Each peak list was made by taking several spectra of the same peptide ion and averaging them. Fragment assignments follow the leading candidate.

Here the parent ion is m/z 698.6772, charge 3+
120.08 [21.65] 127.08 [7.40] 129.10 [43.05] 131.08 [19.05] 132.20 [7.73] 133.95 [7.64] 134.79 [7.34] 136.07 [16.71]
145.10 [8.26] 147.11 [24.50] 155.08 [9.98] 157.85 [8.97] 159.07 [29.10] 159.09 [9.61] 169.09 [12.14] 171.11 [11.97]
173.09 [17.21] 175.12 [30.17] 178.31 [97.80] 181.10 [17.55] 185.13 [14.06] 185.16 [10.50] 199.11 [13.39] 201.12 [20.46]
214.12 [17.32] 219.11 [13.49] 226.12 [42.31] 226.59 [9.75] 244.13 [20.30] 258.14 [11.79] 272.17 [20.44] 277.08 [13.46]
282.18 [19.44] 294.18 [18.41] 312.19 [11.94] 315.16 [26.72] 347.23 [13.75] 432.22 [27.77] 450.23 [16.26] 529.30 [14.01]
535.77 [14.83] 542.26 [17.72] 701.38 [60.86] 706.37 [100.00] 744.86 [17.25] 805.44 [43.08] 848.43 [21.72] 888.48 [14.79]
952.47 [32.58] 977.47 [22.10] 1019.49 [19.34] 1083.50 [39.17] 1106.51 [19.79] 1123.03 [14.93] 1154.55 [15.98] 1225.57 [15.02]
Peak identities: y6 at 701.38, y1 at 175.12, b2 at 159.07, y3 at 432.22, b4 at 315.16, y8 at 977.47, y7 at 848.43, y9 at 1106.51, a2 at 131.08, int PTL-H2O at 294.18, y13(2+) at 744.86, immonium Y at 136.07, int PTL at 312.19, b3 at 258.14
Candidate: SAVGYQPTLAEEM[+15.9949]GVLQER - 99%
Modifications: oxidation on M13; Calculated monoisotopic mass: 2093.0099 Da; Intensity explained: 27%

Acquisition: The sample material stems from Escherichia coli. Fragmentation was done with HCD.